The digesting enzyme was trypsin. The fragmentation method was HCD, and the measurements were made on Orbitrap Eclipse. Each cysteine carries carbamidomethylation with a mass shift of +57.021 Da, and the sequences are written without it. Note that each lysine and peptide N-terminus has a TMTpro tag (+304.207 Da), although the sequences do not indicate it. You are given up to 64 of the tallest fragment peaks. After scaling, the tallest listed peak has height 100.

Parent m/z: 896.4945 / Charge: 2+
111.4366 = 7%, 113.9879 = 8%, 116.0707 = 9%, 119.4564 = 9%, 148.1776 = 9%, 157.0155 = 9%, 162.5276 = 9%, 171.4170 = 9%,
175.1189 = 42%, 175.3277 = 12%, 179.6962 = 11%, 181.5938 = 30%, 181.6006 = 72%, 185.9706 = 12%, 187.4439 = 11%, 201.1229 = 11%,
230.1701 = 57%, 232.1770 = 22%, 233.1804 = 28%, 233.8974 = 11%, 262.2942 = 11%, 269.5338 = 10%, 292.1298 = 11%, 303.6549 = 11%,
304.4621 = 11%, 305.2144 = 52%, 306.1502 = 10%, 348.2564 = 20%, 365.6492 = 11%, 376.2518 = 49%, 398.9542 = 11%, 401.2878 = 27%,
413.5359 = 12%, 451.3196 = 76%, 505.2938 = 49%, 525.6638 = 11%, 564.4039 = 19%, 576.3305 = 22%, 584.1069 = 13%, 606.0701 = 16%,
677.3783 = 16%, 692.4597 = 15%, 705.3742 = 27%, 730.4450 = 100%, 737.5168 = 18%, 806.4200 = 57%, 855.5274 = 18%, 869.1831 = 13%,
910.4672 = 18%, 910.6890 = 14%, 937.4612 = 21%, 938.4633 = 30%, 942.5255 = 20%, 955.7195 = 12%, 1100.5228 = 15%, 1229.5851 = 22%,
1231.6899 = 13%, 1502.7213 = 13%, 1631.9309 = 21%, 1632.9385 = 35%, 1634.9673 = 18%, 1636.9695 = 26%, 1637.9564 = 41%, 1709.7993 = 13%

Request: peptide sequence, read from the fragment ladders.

Charge 2+ and m/z 896.4945 put the neutral mass of the precursor at 1790.974 Da.

y ladder as read from the C-terminus, with water plus a proton (19.018) as the base:
y1 451.3196: +432.3018 = K(+304.21)
y2 564.4039: +113.0843 = L/I
y3 692.4597: +128.0558 = Q
y4 855.5274: +163.0677 = Y
The last y ion falls 936.45 short of MH+, which corresponds to an unread stretch

The b series is read from the N-terminus and starts from a proton (1.007):
b1 376.2518: +375.2445 = A with the terminal +304.21
b2 505.2938: +129.0420 = E
b3 576.3305: +71.0367 = A
b4 705.3742: +129.0437 = E
b5 806.4200: +101.0458 = T
b6 937.4612: +131.0412 = M
b7 1100.5228: +163.0616 = Y
What remains between the final b ion and the whole peptide (MH+, less water)? 673.45 = an unread stretch

The matched sequence, AEAETMYQIK, has a theoretical mass of 1790.973 Da. Note that the steps do not separate L from I.

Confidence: near certain, 99%
Ions assigned: 305.2144 = tag ion, 348.2564 = a1, 376.2518 = b1, 451.3196 = y1, 505.2938 = b2, 564.4039 = y2, 576.3305 = b3, 677.3783 = a4, 692.4597 = y3, 705.3742 = b4, 806.4200 = b5, 855.5274 = y4, 937.4612 = b6, 1100.5228 = b7